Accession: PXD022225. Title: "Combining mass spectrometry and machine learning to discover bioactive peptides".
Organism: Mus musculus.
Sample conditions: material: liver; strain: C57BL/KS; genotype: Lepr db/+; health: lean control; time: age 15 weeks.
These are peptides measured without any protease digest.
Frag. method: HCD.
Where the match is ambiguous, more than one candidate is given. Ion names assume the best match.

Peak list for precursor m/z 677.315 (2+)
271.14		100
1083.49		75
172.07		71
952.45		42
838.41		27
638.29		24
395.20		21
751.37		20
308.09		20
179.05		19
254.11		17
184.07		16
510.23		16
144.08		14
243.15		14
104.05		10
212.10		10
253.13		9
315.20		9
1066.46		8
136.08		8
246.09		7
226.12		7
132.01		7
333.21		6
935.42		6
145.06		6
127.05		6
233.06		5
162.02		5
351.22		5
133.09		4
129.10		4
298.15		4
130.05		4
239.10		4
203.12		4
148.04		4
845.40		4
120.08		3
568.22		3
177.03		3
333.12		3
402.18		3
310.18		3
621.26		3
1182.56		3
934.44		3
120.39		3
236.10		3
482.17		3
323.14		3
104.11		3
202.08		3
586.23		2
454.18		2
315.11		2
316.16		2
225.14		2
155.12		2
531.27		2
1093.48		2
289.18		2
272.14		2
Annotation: 239.10 = y2; 395.20 = y3; 510.23 = y4; 638.29 = y5; 751.37 = y6; 838.41 = y7; 952.45 = y8; 1083.49 = y9; 1182.56 = y10; 172.07 = b2; 271.14 = b3; 402.18 = b4; 621.26 = y5-NH3; 934.44 = y8-H2O; 935.42 = y8-NH3; 1066.46 = y9-NH3; 253.13 = b3-H2O; 254.11 = b3-NH3; 586.23 = b6-NH3; 144.08 = a2; 243.15 = a3; 184.07 = int NS-H2O; 202.08 = int NS; 246.09 = int MN; 272.14 = int DR; 315.11 = int MNS-H2O; 333.12 = int MNS; 104.05 = immonium M; 136.08 = immonium Y
What it could be: {"NGVMNSLQDRYG": 0.99}
Modified residues: none | Cleavages seen: 9 of 11 | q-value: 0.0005 | Protein match: ADP-ribosylation factor GTPase-activating protein 2 (Arfgap2, Q99K28) | Position in protein: 507-518 | Species: Mus musculus